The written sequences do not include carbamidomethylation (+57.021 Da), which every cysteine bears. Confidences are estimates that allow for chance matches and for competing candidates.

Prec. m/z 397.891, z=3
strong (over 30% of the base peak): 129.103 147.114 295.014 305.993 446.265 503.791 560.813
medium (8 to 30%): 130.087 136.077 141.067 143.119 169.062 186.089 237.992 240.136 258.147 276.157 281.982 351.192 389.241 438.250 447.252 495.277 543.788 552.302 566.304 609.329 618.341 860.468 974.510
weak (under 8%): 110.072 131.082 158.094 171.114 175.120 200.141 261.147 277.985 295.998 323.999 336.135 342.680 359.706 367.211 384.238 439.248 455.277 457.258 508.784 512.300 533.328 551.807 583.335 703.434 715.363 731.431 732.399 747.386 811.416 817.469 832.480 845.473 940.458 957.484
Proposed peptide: ANLRQYGLEK
Conf.: 99%
Competing matches: n/a
Modified residues: none
Chemical formula: C52H86N16O16
Calculated monoisotopic mass: 1190.6408 Da
Bonds covered: 9 of 9
Protein: tRNA (guanine(10)-N(2))-methyltransferase TRMT11 (TRMT11, Q7Z4G4)
Location: 272-281
Species: Homo sapiens
Ions assigned:
y1-H2O 129.10
y1-NH3 130.09
immonium Y 136.08
int. GL-CO 143.12
y1 147.11
a2 158.09
b2-NH3 169.06
int. GL 171.11
b2 186.09
y2-H2O 258.15
y2 276.16
int. NLR 384.24
y3 389.24
b4-NH3 438.25
y4 446.27
y7++ 447.25
b4 455.28
y8-NH3++ 495.28
y8++ 503.79
int. NLRQ 512.30
y9-H2O++ 551.81
y9-NH3++ 552.30
y9++ 560.81
b5-NH3 566.30
b5 583.34
y5 609.33

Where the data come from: Species sampled: Homo sapiens. The digestion used trypsin. Fragmentation = HCD.